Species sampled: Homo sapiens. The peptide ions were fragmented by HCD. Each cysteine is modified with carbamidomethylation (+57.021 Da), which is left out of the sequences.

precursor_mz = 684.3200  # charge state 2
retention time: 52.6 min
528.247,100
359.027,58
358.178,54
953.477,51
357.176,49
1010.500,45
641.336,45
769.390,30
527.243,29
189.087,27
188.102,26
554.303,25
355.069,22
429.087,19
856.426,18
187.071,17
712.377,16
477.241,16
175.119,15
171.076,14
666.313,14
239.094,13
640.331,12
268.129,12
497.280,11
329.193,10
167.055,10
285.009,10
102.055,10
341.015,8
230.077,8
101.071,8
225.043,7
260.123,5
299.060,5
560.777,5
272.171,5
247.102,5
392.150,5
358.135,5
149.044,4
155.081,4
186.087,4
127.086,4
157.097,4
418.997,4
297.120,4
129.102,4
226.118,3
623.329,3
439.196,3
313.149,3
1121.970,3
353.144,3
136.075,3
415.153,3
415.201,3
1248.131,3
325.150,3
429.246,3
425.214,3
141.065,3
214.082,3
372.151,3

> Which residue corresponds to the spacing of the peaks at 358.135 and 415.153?
The two peaks differ by 57.018; this matches glycine (G), residue mass 57.021.

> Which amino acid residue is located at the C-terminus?
R (arginine).

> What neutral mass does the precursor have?
The expression (m/z − 1.00728) × 2 evaluates to 1366.625 Da.

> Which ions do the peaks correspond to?
101.07 immonium Q | 102.06 immonium E | 175.12 y1 | 226.12 GPA internal | 230.08 b2 | 272.17 y2 | 313.15 PSGA internal | 329.19 y3 | 358.14 b3 | 415.15 b4 | 477.24 y11(2+) | 497.28 y5 | 554.30 y6 | 560.78 y13-H2O(2+) | 623.33 y7-H2O | 641.34 y7 | 712.38 y8 | 769.39 y9 | 856.43 y10 | 953.48 y11 | 1010.50 y12

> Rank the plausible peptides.
(+43.01)-GEQGPSGASGPAGPR
Assignment confidence: 0.99

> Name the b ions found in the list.
b2, b3 and b4.